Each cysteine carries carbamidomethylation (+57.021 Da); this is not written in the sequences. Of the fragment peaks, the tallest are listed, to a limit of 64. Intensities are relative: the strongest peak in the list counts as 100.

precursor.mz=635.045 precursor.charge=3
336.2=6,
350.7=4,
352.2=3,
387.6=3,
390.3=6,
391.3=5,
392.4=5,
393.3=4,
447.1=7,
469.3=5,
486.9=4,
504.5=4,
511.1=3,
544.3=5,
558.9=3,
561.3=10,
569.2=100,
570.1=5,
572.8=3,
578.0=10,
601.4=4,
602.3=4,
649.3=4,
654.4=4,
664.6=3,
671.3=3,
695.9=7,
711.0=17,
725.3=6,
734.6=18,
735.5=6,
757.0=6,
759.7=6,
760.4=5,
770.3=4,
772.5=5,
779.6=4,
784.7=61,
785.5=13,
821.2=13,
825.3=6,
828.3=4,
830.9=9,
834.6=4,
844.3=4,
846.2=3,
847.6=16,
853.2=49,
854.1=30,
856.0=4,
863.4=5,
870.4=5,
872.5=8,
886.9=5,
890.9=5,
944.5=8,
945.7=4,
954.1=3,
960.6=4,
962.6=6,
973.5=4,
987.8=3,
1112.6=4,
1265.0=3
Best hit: VVHFIYIAILSQKFPK
Certainty: 99%
Molecular formula: C95H147N21O20 | Matched intensity: 51% | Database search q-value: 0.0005 | Source protein: Afamin (AFM, P43652) | Precursor neutral mass: 1902.113 Da | Stretches of unproven order: I5-Y6, S11-F14, P15-K16
Assigned peaks:
336.2=6 (b(3)),
350.7=4 (n/a),
352.2=3 (n/a),
387.6=3 (n/a),
390.3=6 (n/a),
391.3=5 (n/a),
392.4=5 (n/a),
393.3=4 (n/a),
447.1=7 (n/a),
469.3=5 (n/a),
486.9=4 (n/a),
504.5=4 (n/a),
511.1=3 (n/a),
544.3=5 (n/a),
558.9=3 (n/a),
561.3=10 (n/a),
569.2=100 (y(14)+++),
570.1=5 (n/a),
572.8=3 (n/a),
578.0=10 (n/a),
601.4=4 (n/a),
602.3=4 (n/a),
649.3=4 (n/a),
654.4=4 (n/a),
664.6=3 (n/a),
671.3=3 (n/a),
695.9=7 (n/a),
711.0=17 (y(12)++),
725.3=6 (n/a),
734.6=18 (y(6)),
735.5=6 (y(6) 13C),
757.0=6 (n/a),
759.7=6 (b(6)),
760.4=5 (n/a),
770.3=4 (n/a),
772.5=5 (n/a),
779.6=4 (n/a),
784.7=61 (y(13)++),
785.5=13 (n/a),
821.2=13 (n/a),
825.3=6 (n/a),
828.3=4 (n/a),
830.9=9 (b(14)++),
834.6=4 (n/a),
844.3=4 (n/a),
846.2=3 (n/a),
847.6=16 (y(7)),
853.2=49 (y(14)++),
854.1=30 (n/a),
856.0=4 (n/a),
863.4=5 (n/a),
870.4=5 (n/a),
872.5=8 (b(7)),
886.9=5 (n/a),
890.9=5 (n/a),
944.5=8 (n/a),
945.7=4 (n/a),
954.1=3 (n/a),
960.6=4 (y(8)),
962.6=6 (n/a),
973.5=4 (n/a),
987.8=3 (n/a),
1112.6=4 (n/a),
1265.0=3 (n/a)

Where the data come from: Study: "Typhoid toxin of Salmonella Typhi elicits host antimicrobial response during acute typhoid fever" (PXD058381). The sample derives from Homo sapiens. Sample details: material: blood plasma, immunodepleted of 14 abundant proteins. Enzymatic digestion was performed using trypsin. MS/MS on LTQ Orbitrap Elite, fragmentation by CID. The fragment scans are low resolution (about ±0.5 m/z).